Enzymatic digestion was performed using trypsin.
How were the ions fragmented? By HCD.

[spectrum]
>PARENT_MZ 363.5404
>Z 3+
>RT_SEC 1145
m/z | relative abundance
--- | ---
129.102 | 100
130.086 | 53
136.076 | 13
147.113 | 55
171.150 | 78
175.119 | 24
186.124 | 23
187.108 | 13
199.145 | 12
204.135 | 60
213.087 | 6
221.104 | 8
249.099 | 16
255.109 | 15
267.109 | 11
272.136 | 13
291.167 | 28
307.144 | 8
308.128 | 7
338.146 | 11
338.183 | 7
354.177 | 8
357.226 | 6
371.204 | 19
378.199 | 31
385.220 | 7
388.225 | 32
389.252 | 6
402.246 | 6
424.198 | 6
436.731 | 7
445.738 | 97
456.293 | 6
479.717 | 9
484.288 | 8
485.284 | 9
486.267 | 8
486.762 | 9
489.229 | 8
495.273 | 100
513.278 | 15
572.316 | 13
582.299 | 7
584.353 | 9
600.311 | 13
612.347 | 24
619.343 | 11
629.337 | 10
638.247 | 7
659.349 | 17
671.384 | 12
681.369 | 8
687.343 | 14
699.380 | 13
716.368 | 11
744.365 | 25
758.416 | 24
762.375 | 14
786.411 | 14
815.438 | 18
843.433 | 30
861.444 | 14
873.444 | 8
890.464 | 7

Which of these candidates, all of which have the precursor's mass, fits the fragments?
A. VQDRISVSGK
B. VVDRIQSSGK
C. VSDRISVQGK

B, sequence VVDRIQSSGK. How many b and y ions does each candidate match? 6 for A, 10 for B and 4 for C.

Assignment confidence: 0.99
Fragment assignments: 147.113 -> y1; 204.135 -> y2; 291.167 -> y3; 378.199 -> y4; 619.343 -> y6; 388.225 -> y7 2+; 890.464 -> y8; 445.738 -> y8 2+; 495.273 -> y9 2+; 199.145 -> b2; 129.102 -> y1-H2O; 130.086 -> y1-NH3; 186.124 -> y2-H2O; 187.108 -> y2-NH3; 489.229 -> y5-NH3; 758.416 -> y7-NH3; 873.444 -> y8-NH3; 436.731 -> y8-H2O 2+; 486.267 -> y9-H2O 2+; 486.762 -> y9-NH3 2+; 171.150 -> a2; 272.136 -> internal-DR; 371.204 -> internal-VDR; 385.220 -> internal-DRI; 484.288 -> internal-VDRI; 485.284 -> internal-RIQS; 513.278 -> internal-DRIQ